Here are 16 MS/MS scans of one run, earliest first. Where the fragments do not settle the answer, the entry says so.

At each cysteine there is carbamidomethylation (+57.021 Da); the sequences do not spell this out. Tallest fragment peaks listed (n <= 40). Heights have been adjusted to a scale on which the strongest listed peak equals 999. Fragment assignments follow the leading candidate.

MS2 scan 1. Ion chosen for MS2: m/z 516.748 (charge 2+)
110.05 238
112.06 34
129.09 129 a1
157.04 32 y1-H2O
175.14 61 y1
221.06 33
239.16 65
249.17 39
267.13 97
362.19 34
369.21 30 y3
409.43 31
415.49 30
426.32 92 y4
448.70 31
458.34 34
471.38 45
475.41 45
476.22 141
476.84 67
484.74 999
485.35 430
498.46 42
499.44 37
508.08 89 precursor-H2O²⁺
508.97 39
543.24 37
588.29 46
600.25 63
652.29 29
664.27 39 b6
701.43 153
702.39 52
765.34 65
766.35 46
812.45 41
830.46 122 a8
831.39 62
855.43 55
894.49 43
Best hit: RM(ox)SSEGPPR
How sure: 0.90

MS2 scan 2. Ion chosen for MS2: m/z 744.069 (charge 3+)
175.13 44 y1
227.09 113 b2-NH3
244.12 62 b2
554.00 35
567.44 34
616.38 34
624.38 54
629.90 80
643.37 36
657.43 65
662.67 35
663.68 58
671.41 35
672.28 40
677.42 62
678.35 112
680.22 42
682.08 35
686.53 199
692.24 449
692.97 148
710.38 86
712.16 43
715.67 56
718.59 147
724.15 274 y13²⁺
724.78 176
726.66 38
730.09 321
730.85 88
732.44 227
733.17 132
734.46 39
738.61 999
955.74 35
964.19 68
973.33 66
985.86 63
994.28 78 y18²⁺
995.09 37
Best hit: SRPETGRPRPKGPEGERPAR
How sure: 0.60

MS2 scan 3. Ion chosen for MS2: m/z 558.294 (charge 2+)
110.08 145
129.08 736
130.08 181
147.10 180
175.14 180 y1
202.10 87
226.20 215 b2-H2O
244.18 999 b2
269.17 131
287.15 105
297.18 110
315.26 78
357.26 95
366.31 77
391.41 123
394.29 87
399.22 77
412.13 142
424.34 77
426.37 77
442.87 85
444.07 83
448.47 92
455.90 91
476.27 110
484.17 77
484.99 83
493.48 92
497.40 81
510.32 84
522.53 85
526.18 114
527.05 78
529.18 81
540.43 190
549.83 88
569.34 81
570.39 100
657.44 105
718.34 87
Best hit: KDPDVTERR
How sure: 0.65
Alternative assignments: PQVSALEM(ox)PK (0.05)

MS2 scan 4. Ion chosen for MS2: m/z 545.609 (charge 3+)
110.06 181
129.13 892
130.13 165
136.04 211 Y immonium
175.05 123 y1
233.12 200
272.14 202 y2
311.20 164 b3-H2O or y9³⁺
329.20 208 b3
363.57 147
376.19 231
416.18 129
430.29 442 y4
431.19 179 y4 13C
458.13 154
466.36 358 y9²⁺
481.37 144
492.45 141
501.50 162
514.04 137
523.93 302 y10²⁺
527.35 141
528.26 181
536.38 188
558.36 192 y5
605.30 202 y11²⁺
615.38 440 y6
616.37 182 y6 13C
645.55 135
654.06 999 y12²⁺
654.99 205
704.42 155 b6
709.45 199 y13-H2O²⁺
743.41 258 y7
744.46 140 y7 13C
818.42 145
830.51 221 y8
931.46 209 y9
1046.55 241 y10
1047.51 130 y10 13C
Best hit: KAEPYDTSQGKGTPR
How sure: 0.99

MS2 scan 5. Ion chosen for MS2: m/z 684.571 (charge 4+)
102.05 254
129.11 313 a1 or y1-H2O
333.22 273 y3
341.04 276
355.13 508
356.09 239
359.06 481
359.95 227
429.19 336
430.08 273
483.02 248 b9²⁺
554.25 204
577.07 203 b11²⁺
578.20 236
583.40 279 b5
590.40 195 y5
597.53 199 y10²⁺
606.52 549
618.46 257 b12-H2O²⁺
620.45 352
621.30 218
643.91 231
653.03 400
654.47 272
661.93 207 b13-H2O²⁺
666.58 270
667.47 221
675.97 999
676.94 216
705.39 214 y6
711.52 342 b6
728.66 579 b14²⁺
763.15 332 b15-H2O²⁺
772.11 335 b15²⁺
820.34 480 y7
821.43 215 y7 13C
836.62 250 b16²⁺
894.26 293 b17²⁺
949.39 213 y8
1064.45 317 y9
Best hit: RKNLAKPGVTSTSDSEDEDDQEGEK
How sure: 0.99

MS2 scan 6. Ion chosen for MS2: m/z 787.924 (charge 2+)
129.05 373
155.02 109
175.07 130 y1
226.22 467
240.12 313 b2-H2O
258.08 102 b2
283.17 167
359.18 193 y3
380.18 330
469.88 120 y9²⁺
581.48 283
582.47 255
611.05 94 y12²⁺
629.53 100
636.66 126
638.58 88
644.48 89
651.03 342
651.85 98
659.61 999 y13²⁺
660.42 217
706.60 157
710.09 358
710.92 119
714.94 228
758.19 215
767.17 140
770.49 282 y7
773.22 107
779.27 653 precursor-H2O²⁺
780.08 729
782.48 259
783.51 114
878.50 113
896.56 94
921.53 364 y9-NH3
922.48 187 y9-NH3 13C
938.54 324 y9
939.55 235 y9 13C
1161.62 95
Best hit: (ac)-SQPGPKPAASPRPSR
How sure: 0.99

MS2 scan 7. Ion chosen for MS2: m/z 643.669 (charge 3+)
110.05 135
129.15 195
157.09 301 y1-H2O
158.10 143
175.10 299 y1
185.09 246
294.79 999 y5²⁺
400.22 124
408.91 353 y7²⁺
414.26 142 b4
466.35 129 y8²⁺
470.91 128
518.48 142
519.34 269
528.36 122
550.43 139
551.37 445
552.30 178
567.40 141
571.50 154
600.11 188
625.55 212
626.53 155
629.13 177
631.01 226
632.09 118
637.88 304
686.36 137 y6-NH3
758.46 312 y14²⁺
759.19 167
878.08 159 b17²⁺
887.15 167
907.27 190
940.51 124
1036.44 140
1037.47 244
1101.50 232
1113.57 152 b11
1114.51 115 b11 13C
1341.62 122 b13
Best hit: VSARPSGNQTDLDGSLRR
How sure: 0.90

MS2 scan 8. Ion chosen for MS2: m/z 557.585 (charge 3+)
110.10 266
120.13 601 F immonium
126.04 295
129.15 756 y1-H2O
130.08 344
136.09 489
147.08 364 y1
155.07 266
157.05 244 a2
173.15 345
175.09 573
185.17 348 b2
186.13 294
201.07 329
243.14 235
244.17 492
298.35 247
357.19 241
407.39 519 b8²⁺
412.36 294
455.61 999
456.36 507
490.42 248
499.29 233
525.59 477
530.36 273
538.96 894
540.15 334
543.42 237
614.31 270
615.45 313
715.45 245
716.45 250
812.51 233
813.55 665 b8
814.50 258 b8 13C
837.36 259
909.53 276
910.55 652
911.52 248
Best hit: (ac)-AAESGELIGACEFM(ox)K
How sure: 0.55

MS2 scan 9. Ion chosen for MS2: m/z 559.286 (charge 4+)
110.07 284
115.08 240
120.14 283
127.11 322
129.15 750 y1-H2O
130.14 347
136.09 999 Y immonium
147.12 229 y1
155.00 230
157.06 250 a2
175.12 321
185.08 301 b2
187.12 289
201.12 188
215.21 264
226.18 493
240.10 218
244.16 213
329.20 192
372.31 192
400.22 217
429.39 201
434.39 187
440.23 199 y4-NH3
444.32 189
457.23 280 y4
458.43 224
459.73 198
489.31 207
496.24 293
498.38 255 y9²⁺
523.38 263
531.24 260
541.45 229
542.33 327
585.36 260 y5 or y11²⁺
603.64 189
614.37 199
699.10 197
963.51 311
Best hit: LATGSCSYPQSSPALEKPGRK
How sure: 0.90

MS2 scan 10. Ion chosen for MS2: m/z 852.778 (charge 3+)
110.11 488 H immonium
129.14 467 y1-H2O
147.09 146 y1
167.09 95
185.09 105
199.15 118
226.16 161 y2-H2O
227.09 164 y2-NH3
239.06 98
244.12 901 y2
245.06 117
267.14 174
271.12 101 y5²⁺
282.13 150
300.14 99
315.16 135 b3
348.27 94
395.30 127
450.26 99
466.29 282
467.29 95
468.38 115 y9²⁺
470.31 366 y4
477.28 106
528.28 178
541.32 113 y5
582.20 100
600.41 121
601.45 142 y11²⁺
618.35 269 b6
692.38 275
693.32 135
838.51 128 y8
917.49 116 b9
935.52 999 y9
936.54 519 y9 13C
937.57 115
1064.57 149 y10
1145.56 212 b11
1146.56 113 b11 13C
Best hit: KADTTTPTTIDPIHEPPSLAPEPK
How sure: 0.99

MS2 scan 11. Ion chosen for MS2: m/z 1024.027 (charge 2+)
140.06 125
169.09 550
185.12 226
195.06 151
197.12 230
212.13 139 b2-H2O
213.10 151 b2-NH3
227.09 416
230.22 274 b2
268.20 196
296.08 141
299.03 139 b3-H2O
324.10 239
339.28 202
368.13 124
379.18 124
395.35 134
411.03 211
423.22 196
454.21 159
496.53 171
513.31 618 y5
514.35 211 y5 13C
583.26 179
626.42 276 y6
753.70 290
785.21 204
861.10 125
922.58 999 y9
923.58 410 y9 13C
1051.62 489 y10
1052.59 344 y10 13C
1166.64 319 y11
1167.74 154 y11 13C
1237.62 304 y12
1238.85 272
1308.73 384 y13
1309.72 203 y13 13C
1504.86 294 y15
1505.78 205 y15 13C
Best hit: QTSPEPVAADEPAQLPAAVR
How sure: 0.90

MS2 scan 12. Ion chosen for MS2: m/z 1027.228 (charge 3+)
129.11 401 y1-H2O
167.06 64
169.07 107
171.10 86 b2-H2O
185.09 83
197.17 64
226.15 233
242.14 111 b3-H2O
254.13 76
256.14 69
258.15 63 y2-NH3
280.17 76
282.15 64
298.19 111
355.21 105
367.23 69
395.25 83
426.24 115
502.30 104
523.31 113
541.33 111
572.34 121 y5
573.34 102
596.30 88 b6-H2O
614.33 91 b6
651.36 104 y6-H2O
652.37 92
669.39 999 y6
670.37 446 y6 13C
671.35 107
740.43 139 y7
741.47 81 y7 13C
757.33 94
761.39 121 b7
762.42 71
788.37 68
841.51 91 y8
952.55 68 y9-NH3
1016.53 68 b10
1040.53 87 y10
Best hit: TSAPKEFPASPSIKPVTTSLAQTAPPSLQK
How sure: 0.90

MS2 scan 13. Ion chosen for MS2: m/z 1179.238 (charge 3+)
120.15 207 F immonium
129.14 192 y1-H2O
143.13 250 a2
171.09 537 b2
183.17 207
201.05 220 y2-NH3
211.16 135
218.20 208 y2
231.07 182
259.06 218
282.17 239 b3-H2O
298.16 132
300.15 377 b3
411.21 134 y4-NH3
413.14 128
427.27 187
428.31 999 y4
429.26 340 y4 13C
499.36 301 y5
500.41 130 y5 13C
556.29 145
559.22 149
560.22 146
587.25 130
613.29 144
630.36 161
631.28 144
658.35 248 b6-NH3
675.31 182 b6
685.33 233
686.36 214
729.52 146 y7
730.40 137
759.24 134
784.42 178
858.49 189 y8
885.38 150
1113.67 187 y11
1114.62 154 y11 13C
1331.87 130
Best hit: VAEFNNVTPLSEEEVTSVKDM(ox)SPSAETEAPLAK
How sure: 0.90

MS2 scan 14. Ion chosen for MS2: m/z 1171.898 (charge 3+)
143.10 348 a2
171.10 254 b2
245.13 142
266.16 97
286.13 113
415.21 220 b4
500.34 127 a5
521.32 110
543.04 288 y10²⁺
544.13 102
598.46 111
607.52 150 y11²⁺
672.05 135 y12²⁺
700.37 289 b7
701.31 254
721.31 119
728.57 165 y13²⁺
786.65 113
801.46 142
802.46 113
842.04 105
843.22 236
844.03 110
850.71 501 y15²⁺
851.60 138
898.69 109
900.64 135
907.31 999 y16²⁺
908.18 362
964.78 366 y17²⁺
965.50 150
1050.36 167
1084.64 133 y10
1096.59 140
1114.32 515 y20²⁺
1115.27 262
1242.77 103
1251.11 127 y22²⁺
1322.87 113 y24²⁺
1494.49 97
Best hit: GLEDLDGGLGSCLPSDDLPFLEEPASGRRPESK
How sure: 0.90

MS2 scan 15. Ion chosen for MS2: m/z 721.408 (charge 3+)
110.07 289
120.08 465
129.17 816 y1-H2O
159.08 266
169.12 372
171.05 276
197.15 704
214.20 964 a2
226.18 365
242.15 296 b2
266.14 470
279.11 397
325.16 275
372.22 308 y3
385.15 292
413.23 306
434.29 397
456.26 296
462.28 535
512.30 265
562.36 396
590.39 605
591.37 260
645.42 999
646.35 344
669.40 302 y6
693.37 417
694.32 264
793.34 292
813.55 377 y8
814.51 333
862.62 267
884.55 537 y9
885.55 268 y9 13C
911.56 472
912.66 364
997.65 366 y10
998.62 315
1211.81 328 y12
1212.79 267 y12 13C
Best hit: QIPTPEDAVTILAGSPLSPKK
How sure: 0.90

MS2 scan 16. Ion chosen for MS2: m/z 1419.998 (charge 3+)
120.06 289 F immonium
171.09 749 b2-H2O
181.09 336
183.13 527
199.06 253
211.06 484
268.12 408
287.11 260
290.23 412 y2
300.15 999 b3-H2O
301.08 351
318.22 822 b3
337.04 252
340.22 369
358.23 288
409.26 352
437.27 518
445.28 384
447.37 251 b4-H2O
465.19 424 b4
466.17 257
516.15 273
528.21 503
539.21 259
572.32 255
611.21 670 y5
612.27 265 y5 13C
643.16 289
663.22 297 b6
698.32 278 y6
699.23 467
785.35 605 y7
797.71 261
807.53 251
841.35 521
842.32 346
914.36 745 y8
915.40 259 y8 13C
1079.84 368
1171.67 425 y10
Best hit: TSEFPTPLFSGPLEPVACGSVISEGSPLTEQEESSPSHDR
How sure: 0.60

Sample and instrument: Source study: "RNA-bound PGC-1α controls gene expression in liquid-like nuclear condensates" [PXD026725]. Taxonomy: Mus musculus. The peptides result from digestion with trypsin. Fragment m/z values are accurate only to about 0.5.